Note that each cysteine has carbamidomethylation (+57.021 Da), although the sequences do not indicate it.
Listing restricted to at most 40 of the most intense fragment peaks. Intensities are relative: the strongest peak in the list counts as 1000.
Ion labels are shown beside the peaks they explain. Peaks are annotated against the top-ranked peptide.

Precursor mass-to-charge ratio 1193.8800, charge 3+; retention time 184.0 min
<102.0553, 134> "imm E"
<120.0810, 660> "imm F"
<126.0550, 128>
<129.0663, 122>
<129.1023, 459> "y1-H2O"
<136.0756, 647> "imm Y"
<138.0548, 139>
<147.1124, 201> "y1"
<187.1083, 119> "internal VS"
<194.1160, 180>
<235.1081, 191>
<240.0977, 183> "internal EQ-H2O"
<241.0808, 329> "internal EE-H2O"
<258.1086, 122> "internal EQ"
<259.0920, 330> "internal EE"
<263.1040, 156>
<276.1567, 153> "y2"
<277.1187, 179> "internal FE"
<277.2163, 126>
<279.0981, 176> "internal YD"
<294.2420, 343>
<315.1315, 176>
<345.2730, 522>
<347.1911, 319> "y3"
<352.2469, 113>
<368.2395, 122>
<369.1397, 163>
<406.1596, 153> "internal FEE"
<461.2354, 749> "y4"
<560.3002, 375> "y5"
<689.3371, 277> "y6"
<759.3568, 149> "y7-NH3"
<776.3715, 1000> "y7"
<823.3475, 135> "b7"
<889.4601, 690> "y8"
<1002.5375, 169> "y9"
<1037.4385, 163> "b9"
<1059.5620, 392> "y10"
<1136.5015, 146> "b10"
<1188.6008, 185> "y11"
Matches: {"YTEEGKDVDVSVYDFEEEQQEGLLSEVNAEK picked at isotope +1": "90%"}
Elemental formula: C154H232N36O62
Calculated mass: 3577.6108 Da
Share of listed intensity explained: 78%
Taxon: Homo sapiens
Residues whose order the peaks leave open: Y1-D7, V8-D9, S11-Q20

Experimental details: organism=Homo sapiens. Nuclear protein extracts of untreated PBMCs, split into four fractions, digested and analysed by LC-MS/MS on a Q Exactive high-resolution mass spectrometer. Experimental condition: material: peripheral blood mononuclear cells; treatment: untreated control; extract: nuclear proteins; method: Q Exactive LC-MS/MS. Digestion protease: trypsin. How were the ions fragmented? By HCD.